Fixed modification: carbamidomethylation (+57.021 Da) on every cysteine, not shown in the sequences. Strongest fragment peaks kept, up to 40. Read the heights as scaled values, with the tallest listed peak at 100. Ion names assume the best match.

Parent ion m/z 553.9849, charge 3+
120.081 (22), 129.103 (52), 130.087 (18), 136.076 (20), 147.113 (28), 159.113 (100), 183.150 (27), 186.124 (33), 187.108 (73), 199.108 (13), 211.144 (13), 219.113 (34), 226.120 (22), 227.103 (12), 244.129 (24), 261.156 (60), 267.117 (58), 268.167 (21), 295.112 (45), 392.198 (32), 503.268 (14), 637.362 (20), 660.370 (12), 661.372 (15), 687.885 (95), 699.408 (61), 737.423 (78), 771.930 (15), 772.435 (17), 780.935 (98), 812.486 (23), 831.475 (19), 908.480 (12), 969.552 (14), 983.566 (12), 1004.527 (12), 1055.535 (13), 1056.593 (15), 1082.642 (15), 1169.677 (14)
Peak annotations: 129.103 = y1-H2O | 130.087 = y1-NH3 | 147.113 = y1 | 159.113 = a2 | 187.108 = b2 | 244.129 = y2-NH3 | 261.156 = y2 | 268.167 = b3-H2O | 392.198 = y3 | 637.362 = y11++ | 687.885 = y12++ | 737.423 = y13++ | 771.930 = y14-H2O++ | 772.435 = y14-H2O++ isotope | 780.935 = y14++ | 1004.527 = y9
Peptide call: VSVTIRPGMTLLMNK [0.99]
Mods: none
Calculated monoisotopic mass: 1658.9212 Da
Mass error: +7.0 ppm
Precursor neutral mass: 1658.933 Da
Order not shown by the fragments: I5-R6, P7-L12

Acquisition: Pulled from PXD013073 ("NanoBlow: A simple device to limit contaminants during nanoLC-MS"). Source organism: Mus musculus. The study tests a simple gas-curtain device (NanoBlow) that keeps contaminant ions out of the mass spectrometer inlet during nanoLC-MS. A mouse brain tryptic digest was injected repeatedly at two peptide loads to follow contaminant build-up and peptide identifications over many injections. Recorded for this sample: material: brain tryptic digest; dose: 100 ng peptide injected. Digest: trypsin. Acquisition details: instrument Q Exactive, fragmentation HCD.